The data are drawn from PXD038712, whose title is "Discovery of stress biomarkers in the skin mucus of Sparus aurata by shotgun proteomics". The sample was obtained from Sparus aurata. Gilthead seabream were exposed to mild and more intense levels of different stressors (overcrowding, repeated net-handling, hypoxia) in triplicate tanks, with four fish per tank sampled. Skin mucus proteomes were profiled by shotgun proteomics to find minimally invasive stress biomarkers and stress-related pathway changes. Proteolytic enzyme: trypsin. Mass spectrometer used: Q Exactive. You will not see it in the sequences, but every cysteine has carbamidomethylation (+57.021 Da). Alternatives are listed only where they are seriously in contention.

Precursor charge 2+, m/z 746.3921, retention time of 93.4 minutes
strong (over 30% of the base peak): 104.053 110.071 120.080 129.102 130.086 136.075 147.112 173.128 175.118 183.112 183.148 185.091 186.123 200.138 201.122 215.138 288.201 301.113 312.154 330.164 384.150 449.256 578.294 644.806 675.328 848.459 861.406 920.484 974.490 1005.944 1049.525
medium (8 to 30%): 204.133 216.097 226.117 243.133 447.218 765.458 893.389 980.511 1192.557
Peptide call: ISELETQLMQATK (0.99)
PTMs: none; Formula: C63H110N16O23S; Theoretical neutral mass: 1490.7650 Da; Matched intensity: 34%; Cleavages seen: 6 of 12; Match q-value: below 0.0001; Organism: Sparus aurata; Precursor neutral mass: 1490.770 Da
Fragment matches:
147.112: y(1)
578.294: y(5)
920.484: y(8)
1049.525: y(9)
201.122: b(2)
330.164: b(3)
129.102: y(1)-H2O
130.086: y(1)-NH3
183.112: b(2)-H2O
312.154: b(3)-H2O
173.128: a(2)
104.053: immonium M
Further peaks fit a co-eluting peptide: DGQAM[Oxidation]LWDLNEGK (2+, m/z 746.84): y(2) 204.133, b(3) 301.113, y(4) 447.218, y(6) 675.328, y(7) 861.406, y(8) 974.490, y(10) 1192.557